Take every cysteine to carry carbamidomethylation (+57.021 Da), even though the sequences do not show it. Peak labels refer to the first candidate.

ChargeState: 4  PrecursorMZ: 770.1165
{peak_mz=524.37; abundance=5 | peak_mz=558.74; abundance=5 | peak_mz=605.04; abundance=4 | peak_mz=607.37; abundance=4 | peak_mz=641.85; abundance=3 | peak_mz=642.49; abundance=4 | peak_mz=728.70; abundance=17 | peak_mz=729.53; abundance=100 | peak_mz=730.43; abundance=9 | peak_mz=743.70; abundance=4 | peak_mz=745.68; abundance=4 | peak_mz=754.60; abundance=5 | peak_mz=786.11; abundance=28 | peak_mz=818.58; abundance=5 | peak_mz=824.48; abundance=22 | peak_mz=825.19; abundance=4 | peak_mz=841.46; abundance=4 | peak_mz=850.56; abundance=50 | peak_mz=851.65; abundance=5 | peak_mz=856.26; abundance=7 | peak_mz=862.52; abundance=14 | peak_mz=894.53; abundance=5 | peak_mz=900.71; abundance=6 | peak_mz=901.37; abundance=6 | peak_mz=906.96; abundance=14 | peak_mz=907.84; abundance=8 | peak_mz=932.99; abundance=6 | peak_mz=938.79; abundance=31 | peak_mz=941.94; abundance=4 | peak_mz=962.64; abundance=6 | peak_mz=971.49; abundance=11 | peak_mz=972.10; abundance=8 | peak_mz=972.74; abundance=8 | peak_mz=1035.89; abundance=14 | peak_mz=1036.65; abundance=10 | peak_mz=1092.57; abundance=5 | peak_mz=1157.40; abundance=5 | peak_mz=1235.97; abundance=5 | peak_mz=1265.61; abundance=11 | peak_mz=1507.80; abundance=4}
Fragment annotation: y9 2+ 558.74, y12 2+ 729.53, y13 2+ 786.11, y13 3+ 524.37, y14 2+ 850.56, y15 2+ 906.96, y15 3+ 605.04, y16 2+ 971.49, y17 2+ 1035.89, y18 2+ 1092.57, y18 3+ 728.70, y19 2+ 1157.40, y21 2+ 1235.97, y21 3+ 824.48, y22 3+ 862.52, y23 3+ 900.71, y24 3+ 938.79, b5 607.37, b8 894.53, b11 1265.61, b13 1507.80, b13 2+ 754.60, y14-H2O 2+ 841.46
Proposed sequence: YTNDLGTEIEEIEIPEDHLDR[Label:13C(6)15N(4)]AEEAR[Label:13C(6)15N(4)]
ID confidence: 99%
Elemental formula: C117[13C]12H201N27[15N]8O51; Precursor error: -0.2 ppm; Intensity explained: 79%; Protein match: Elongation factor G (fusA, A6QEJ9); Species: Staphylococcus aureus; Order not fixed by the main ion series: Y1-T2, G6-T7, P15-D17, H18-R26

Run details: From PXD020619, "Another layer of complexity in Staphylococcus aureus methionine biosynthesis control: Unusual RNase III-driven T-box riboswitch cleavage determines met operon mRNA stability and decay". In terms of species, the sample is from Staphylococcus aureus subsp. aureus str. Newman. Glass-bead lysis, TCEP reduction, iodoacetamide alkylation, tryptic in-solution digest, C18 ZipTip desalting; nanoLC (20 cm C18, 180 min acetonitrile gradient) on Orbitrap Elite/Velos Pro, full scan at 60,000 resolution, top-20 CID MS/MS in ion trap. Proteins were subjected to digestion with trypsin. Fragmentation type: CID. Fragment tolerance: 0.5 m/z.